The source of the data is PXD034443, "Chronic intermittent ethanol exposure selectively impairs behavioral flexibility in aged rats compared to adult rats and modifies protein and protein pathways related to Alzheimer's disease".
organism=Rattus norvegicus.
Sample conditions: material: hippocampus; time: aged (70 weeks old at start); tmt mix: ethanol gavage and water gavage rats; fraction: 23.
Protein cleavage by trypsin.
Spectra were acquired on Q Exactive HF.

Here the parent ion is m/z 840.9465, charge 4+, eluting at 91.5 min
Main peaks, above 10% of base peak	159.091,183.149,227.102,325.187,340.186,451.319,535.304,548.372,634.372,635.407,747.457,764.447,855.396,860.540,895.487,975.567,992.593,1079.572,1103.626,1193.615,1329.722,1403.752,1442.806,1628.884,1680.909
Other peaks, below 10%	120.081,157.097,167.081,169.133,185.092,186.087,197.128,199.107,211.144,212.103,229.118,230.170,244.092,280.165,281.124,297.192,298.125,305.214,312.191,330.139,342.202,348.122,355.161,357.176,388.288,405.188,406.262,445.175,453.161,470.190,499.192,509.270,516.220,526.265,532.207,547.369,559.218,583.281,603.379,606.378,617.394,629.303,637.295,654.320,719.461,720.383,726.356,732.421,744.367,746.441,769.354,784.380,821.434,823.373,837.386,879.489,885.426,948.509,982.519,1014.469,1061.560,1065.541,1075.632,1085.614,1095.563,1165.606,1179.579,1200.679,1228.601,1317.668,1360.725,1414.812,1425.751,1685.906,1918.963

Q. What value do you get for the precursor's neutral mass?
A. 3359.757 Da = 4 × (m/z − 1.00728).

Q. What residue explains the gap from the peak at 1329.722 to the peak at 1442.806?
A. Delta = 113.084; match: leucine or isoleucine (L/I) (residue mass 113.084).

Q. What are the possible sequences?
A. [+304.2071]-TEVLLDQPEIWGSGQPINPSMESPK[+304.2071], 99%

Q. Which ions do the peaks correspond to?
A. 451.32 = y1; 548.37 = y2; 635.41 = y3; 764.45 = y4; 895.49 = y5; 982.52 = y6; 1079.57 = y7; 1193.62 = y8; 1403.75 = y10; 1918.96 = y15; 406.26 = b1; 535.30 = b2; 634.37 = b3; 747.46 = b4; 860.54 = b5; 975.57 = b6; 1103.63 = b7; 1200.68 = b8; 1329.72 = b9; 1442.81 = b10; 1628.88 = b11; 1685.91 = b12; 617.39 = y3-H2O; 746.44 = y4-H2O; 1061.56 = y7-H2O; 1085.61 = b7-H2O; 606.38 = a3; 719.46 = a4; 1075.63 = a7; 1414.81 = a10; 157.10 = int. PS-CO; 167.08 = int. PS-H2O; 183.15 = int. PI-CO; 185.09 = int. PS; 186.09 = int. GQ; 199.11 = int. PE-CO; 211.14 = int. PI; 212.10 = int. NP; 227.10 = int. PE; 229.12 = int. EV; 244.09 = int. DQ; 325.19 = int. PIN; 330.14 = int. GSGQ; 340.19 = int. PEI; 342.20 = int. EVL; 348.12 = int. SME; 355.16 = int. QPE; 357.18 = int. LDQ; 445.18 = int. PSME; 470.19 = int. DQPE; 509.27 = int. PINPS; 526.27 = int. PEIW; 532.21 = int. PSMES; 159.09 = imm. W; 305.21 = cleaved tag

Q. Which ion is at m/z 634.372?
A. m/z 634.372 is labelled b3, which refers to the first 3 residues (TEV), charge 1+.